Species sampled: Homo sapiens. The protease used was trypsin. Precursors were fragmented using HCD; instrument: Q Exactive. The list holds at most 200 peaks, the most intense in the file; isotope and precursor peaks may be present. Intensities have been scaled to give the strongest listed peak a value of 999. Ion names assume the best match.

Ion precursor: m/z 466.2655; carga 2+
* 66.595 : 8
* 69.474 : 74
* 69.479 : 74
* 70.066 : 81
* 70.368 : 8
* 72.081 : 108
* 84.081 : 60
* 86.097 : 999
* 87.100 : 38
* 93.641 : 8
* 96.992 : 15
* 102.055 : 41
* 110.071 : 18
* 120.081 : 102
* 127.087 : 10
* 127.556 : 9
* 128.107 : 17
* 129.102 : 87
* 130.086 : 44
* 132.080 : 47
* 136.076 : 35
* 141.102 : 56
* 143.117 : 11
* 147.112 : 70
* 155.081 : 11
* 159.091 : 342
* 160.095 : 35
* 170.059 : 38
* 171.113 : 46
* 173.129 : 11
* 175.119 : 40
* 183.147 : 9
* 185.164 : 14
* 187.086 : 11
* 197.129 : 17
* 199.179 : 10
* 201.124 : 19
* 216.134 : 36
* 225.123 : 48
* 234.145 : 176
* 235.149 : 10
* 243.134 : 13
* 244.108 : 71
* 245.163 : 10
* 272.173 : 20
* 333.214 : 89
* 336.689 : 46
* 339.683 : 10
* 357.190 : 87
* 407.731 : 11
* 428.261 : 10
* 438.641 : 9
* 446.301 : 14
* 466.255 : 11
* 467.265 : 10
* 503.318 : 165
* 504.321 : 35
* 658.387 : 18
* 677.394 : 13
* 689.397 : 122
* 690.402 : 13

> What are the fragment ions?
y1 +K = 147.112; y2 +S = 234.145; y3 +V = 333.214; y4 +L = 446.301; y5 +G = 503.318; y6 +W = 689.397; b2 +[Acetyl]-SL = 243.134; y1-H2O = 129.102; y1-NH3 = 130.086; y2-H2O = 216.134; y6-NH3++ = 336.689; b2-H2O = 225.123; a1 = 102.055; GL-CO internal = 143.117; GL internal = 171.113; WG internal = 244.108; LWG internal = 357.190; imm. V = 72.081; imm. K-NH3 = 84.081; imm. L/I = 86.097; imm. W = 159.091; imm. L/I iso1 = 87.100; imm. W iso1 = 160.095; y2 iso1 = 235.149; y5 iso1 = 504.321; y6 iso1 = 690.402

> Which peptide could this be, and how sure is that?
{"[Acetyl]-SLWGLVSK": "very strong"}

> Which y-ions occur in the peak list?
y1, y2, y3, y4, y5 and y6.

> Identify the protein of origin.
Signal transducer and activator of transcription 6 (STAT6, P42226), residues 2 to 9.

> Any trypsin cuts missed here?
None were missed.